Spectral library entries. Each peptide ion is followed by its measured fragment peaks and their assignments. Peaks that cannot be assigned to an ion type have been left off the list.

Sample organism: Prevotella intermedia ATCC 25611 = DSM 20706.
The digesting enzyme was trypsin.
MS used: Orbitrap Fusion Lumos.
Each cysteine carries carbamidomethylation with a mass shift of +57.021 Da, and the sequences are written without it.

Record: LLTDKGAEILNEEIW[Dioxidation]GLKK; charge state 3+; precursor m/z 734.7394
129.102	685	y1-H2O
130.086	100	y1-NH3
147.112	178	y1
197.128	51	internal LT-H2O
199.180	603	a2
215.139	96	internal LT
216.098	57	internal NE-CO
217.082	44	internal TD
226.082	51	internal NE-H2O
227.175	228	b2
228.134	93	internal LN
242.186	59	internal LK
243.134	47	internal EI
244.092	131	internal NE
244.129	64	internal DK
258.108	66	internal GAE
259.092	45	internal EE
275.207	211	y2
332.161	49	internal IW[Dioxidation]
345.176	51	internal TDK
371.193	53	internal GAEI
373.135	83	internal NEE
445.313	999	y4
486.220	93	internal LNEE
649.352	44	b12++
649.855	50	b12++ iso1
663.382	162	y5
699.403	101	b7
776.466	130	y6
810.436	85	b8-H2O
828.445	704	b8
880.480	51	y15++
880.978	67	y15++ iso1
887.498	44	y7-H2O
905.508	192	y7
923.517	91	b9-H2O
941.528	480	b9
979.517	62	y17-H2O++
988.517	125	y17++
1016.538	56	y8-H2O
1034.549	129	y8
1054.611	141	b10
1130.577	76	y9-H2O
1131.574	100	y9-NH3
1148.591	359	y9
1261.675	131	y10
Estimated confidence: fairly high, 90%